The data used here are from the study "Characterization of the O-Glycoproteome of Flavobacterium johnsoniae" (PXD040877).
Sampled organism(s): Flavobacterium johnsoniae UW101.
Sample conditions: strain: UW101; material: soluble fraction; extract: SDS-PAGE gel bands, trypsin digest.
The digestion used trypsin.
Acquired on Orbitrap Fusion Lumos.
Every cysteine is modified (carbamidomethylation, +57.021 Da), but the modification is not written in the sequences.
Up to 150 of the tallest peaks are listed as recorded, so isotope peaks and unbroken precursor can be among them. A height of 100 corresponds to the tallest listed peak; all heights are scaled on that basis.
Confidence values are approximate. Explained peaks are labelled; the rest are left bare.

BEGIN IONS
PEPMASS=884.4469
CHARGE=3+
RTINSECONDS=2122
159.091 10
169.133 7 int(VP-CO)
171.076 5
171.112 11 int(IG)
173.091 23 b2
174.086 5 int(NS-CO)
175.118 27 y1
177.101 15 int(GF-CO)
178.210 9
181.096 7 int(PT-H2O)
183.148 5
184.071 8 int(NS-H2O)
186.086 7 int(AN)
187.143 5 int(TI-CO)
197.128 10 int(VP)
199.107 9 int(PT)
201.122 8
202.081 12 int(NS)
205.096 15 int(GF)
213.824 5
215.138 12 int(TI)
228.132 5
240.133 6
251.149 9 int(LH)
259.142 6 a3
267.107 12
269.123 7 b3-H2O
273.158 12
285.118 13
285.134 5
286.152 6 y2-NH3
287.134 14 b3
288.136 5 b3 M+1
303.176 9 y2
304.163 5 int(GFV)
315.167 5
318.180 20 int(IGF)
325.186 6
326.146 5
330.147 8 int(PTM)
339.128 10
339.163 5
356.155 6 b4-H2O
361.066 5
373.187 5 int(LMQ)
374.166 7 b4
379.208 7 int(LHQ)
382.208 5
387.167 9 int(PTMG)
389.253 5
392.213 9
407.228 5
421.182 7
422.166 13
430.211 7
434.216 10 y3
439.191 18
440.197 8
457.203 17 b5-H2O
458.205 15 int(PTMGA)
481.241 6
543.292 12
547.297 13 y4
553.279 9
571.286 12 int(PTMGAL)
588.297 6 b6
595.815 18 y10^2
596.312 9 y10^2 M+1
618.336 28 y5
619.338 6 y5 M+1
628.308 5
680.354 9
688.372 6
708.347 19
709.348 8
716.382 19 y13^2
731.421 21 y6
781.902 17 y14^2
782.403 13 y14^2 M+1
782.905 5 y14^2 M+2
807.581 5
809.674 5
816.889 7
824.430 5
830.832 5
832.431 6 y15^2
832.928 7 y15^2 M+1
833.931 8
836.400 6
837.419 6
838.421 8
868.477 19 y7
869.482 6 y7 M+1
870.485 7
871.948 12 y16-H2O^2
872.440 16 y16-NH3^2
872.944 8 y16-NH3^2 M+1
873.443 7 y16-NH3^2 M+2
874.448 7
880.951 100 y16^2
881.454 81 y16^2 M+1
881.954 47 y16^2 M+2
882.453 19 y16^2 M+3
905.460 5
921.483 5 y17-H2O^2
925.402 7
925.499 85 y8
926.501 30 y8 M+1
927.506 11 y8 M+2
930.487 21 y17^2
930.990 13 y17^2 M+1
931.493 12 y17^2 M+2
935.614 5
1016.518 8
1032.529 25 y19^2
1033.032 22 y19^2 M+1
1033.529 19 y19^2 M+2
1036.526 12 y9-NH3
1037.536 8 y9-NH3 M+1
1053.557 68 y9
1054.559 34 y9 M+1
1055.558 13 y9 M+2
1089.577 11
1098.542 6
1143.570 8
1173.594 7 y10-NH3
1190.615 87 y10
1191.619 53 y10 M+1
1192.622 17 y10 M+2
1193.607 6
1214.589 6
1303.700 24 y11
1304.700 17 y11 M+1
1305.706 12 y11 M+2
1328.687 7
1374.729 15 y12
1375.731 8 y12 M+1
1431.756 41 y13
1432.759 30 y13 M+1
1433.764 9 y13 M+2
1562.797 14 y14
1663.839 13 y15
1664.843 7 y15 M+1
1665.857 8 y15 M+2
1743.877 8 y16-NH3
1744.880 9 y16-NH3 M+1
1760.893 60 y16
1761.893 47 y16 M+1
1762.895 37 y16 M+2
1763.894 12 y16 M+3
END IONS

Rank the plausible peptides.
1. TANSTIGFVPTMGALHQGHLALMQR, 99%

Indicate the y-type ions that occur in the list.
y1, y2, y3, y4, y5, y6, y7, y8, y9, y10, y11, y12, y13, y14, y15, y16, y17 and y19.